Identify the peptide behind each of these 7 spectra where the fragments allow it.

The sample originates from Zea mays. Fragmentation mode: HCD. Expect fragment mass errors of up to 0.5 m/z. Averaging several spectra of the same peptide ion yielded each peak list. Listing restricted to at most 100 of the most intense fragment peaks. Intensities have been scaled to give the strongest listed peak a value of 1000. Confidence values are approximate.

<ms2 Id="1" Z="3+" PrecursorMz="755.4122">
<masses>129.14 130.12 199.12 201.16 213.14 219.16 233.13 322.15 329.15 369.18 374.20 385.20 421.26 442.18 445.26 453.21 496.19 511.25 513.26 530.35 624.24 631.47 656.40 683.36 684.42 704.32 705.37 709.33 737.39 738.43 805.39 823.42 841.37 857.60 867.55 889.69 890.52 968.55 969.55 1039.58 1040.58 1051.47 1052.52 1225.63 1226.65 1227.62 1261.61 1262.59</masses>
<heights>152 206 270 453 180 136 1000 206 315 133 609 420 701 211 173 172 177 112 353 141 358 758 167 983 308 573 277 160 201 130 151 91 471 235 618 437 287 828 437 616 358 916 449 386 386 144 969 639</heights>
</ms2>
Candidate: FILLAM[+15.9949]QGLPLPIHGDGSNVR (90%)
Stretches of unproven order: F1-L3, A5-L9, P10-L11, P12-I13, G15-R21
Peak identities:
233.13 a2
1261.61 y12
1051.47 y10
631.47 y12++
421.26 y12+++ or y8++
1262.59 y12 isotope
374.20 b3
704.32 y7
841.37 y8
1052.52 y10 isotope
889.69 y17++
453.21 y13-H2O+++ or y13-NH3+++
805.39 a7
530.35 a5
823.42 y8-H2O

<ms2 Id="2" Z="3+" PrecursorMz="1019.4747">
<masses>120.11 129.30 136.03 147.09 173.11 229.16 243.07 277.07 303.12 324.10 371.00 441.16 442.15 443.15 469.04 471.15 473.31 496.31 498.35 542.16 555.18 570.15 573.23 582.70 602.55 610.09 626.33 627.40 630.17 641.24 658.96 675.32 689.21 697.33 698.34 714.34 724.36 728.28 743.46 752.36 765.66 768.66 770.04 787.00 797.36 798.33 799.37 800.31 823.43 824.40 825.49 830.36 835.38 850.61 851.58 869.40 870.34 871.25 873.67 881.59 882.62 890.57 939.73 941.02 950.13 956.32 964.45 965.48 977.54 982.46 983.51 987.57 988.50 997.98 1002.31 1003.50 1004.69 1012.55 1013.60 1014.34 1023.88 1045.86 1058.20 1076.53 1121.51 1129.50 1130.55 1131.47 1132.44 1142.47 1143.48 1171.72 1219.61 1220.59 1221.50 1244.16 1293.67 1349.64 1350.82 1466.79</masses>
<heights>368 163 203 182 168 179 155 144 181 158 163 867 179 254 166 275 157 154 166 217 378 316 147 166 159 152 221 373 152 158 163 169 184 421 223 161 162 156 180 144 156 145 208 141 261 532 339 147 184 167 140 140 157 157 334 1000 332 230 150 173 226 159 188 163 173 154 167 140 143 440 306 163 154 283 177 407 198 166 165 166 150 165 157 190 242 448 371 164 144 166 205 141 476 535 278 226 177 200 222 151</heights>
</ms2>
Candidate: FEGHVGPVTAM[+15.9949]SFSEN[+0.9840]GYFLATAAHDGVK (99%)
Stretches of unproven order: F1-E2, G3-H4, G6-V8, T9-A10, S12-N16, G17-Y18, H25-D26, G27-V28
Peak identities:
869.40 y9
798.33 y8
1129.50 y11
982.46 y10
697.33 y7
555.18 y5
1130.55 y11 isotope
120.11 imm(F)
799.37 y8 isotope
870.34 y9 isotope
570.15 b5
983.51 y10 isotope
471.15 b4
443.15 a4
1244.16 y24++
698.34 y7 isotope
626.33 y6
136.03 imm(Y)
1349.64 y13
823.43 b8
147.09 y1
303.12 y3
1293.67 y25++
675.32 y13++
964.45 b18++ or y10-H2O
498.35 b10++
1142.47 b11
277.07 b2

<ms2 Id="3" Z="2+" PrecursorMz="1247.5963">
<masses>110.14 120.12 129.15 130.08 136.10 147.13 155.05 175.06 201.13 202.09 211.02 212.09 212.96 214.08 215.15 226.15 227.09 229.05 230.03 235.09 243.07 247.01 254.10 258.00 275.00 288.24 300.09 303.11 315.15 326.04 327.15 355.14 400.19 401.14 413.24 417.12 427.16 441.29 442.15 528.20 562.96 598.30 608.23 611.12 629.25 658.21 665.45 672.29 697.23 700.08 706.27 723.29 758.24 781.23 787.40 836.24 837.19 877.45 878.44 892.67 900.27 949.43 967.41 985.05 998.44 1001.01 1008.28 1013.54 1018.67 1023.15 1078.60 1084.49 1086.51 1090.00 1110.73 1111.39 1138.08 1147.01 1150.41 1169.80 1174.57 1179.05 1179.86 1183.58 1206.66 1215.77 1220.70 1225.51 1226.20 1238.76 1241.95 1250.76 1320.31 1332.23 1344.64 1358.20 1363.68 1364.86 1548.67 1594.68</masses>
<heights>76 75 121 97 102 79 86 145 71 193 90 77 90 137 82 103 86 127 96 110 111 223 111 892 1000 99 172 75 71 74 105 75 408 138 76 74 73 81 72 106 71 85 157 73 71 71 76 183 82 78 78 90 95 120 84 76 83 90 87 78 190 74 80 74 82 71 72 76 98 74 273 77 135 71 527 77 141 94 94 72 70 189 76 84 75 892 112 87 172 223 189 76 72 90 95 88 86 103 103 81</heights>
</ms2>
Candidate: HHPGSIEAAAIMEHILDGSSFM[+15.9949]K (99%)
Source protein: Phenylalanine/tyrosine ammonia-lyase (PAL1, Q8VXG7) | Stretches of unproven order: P3-I6, A8-I11, G18-S19, F21-M22
Peak identities:
275.00 b2
1215.77 b12
1110.73 y21++
247.01 a2
1238.76 prec-H2O++
900.27 y8 or b9
1179.05 y22++
672.29 y6
608.23 b12++
528.20 y4
758.24 b7
1344.64 b13
1150.41 y10
787.40 y7
441.29 y3
1594.68 y14 or b15
147.13 y1
1084.49 b11
1013.54 y9
120.12 imm(F)
611.12 b6-H2O
629.25 b6

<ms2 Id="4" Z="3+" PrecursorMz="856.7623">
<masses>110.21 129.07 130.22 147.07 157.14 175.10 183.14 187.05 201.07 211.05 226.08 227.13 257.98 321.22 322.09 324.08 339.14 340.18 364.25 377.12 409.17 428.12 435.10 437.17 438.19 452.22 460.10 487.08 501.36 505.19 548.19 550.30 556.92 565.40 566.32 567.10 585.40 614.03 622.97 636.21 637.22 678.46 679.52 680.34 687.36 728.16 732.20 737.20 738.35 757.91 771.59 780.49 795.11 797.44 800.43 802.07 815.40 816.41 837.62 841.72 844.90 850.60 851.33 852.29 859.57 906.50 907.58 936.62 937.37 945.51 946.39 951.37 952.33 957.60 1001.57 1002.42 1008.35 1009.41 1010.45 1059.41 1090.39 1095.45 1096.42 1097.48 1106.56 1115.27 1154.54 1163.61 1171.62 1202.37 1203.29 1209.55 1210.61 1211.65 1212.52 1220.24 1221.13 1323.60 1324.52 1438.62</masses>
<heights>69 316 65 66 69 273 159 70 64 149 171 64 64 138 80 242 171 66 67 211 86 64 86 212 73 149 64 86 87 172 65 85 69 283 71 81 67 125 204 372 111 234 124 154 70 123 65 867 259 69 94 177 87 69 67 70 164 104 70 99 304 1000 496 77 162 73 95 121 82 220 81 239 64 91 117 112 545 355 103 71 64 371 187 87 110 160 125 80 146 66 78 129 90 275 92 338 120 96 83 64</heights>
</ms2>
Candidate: KPILLIHGEQDN[+0.9840]NSGTLTMQSDR (50%); KPILLIHGEQ[+0.9840]DNNSGTLTMQSDR (30%); KPILLIHGEQDNN[+0.9840]SGTLTMQSDR (15%)
Same sequence; the site is what is uncertain.
Peak identities for the leading candidate:
737.20 y6
1008.35 y9
636.21 y5
1095.45 y10
1009.41 y9 isotope
1220.24 y22++
565.40 b5
1211.65 y22-H2O++
175.10 y1
738.35 y6 isotope
951.37 y8
678.46 b6
377.12 y3
622.97 b11++
505.19 y4
226.08 b2
339.14 b3
815.40 b7
680.34 b12++
452.22 b4
321.22 b3-H2O
1209.55 y11
614.03 b11-H2O++
679.52 b6 isotope
1001.57 b9
637.22 y5 isotope
1106.56 y20-H2O++
816.41 b7 isotope
907.58 b17-H2O++
1210.61 y11 isotope
501.36 b9++
566.32 b5 isotope
1059.41 y19++
157.14 y1-H2O
797.44 b7-H2O
800.43 b15-H2O++
952.33 y8 isotope

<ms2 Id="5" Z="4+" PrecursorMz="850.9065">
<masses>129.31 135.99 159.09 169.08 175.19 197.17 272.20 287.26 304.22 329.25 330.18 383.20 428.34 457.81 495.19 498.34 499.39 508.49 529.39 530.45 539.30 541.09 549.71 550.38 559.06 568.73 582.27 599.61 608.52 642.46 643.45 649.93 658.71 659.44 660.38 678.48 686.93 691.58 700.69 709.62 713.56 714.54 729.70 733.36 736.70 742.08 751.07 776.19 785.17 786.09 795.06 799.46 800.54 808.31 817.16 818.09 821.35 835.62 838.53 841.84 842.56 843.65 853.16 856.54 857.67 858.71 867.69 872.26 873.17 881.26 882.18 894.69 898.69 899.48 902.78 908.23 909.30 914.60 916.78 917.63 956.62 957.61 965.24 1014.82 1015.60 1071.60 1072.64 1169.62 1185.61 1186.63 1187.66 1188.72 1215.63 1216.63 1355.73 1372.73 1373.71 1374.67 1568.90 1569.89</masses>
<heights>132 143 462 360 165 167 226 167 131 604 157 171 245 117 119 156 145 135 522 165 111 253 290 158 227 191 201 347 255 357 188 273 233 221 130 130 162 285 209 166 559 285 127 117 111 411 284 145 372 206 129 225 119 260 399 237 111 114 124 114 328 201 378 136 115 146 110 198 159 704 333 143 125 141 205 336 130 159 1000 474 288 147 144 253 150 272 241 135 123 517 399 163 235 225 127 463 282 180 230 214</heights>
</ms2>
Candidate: FRPSSSHDTTVTTTN[+0.9840]AGAPVWN[+0.9840]DNEALTVGPR (55%); FRPSSSHDTTVTTTN[+0.9840]AGAPVWNDN[+0.9840]EALTVGPR (40%)
Same sequence; the site is what is uncertain.
Source protein: Catalase isozyme 3 (CAT3, P18123)
Peak identities for the leading candidate:
916.78 b18++
881.26 b17++
329.25 y3
713.56 y7
529.39 y5
1186.63 y11
1372.73 y12
159.09 imm(W)
1187.66 y11 isotope
853.16 b16++
785.17 y14++
642.46 y6
842.56 y8
956.62 y9
714.54 y7 isotope
1373.71 y12 isotope
1071.60 y10
608.52 b11++
428.34 y4
1215.63 b11
1568.90 y14
559.06 b10++
272.20 y2
799.46 b7
1216.63 b11 isotope
1569.89 y14 isotope
843.65 y8 isotope
643.45 y6 isotope
287.26 b2-NH3
709.62 b13++
175.19 y1
530.45 y5 isotope
686.93 y12++
957.61 y9 isotope
1169.62 y11-NH3
508.49 b9++
304.22 b2
1355.73 y12-NH3
800.54 b7 isotope
457.81 b8++

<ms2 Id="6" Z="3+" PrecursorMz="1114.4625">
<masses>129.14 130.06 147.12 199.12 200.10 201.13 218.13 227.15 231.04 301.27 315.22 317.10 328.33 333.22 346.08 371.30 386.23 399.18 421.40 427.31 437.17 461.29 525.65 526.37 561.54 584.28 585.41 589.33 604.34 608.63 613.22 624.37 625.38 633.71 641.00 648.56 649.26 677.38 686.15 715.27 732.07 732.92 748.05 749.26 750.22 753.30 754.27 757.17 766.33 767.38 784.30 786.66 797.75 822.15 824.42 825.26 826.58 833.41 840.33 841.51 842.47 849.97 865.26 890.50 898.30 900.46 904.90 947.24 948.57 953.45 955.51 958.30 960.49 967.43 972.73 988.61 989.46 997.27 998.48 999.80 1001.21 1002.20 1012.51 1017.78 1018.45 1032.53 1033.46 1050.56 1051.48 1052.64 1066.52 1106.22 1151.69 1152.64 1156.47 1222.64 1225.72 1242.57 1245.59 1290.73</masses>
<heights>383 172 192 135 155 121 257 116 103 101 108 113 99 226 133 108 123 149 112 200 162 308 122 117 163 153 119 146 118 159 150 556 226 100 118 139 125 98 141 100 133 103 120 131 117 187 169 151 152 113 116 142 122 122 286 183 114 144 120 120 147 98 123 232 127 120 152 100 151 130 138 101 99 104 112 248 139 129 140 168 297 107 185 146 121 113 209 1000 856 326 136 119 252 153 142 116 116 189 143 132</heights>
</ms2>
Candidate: IGEHM[+15.9949]QQ[+0.9840]GGGSGSAGGSGSSSGGDQTPEAEYQDAK (50%); IGEHM[+15.9949]Q[+0.9840]QGGGSGSAGGSGSSSGGDQTPEAEYQDAK (45%)
Same sequence; the site is what is uncertain.
Peak identities for the leading candidate:
1050.56 y9
624.37 y5
129.14 y1-H2O
461.29 y4
824.42 y7
218.13 y2
1151.69 y10
625.38 y5 isotope
333.22 y3
1033.46 y9-NH3
147.12 y1
753.30 y6
1012.51 b10
825.26 y7 isotope
437.17 b4
584.28 b5
1152.64 y10 isotope
1156.47 b12
955.51 b9
953.45 y8
1222.64 y27++
421.40 b7++
315.22 y3-H2O

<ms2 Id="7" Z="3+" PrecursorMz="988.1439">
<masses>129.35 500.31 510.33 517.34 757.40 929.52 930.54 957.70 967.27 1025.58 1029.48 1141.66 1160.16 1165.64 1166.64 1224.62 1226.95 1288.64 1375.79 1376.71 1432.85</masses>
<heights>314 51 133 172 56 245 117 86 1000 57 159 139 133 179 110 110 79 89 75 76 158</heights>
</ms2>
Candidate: KGTDDEPGEIVM[+15.9949]IEGPIHSSNVMLYSK (90%)
Stretches of unproven order: K1-D5, E6-E9, I10-V11, I13-E14, P16-I17, H18-M23, L24-K27
Peak identities:
129.35 y1-H2O
929.52 b9
1165.64 y10
517.34 b5
1432.85 y13
1141.66 b11
510.33 y4
930.54 b9 isotope
1166.64 y10 isotope
1288.64 b12
1226.95 b23++
1376.71 y12 isotope
1375.79 y12
1025.58 b10-NH3
500.31 b5-NH3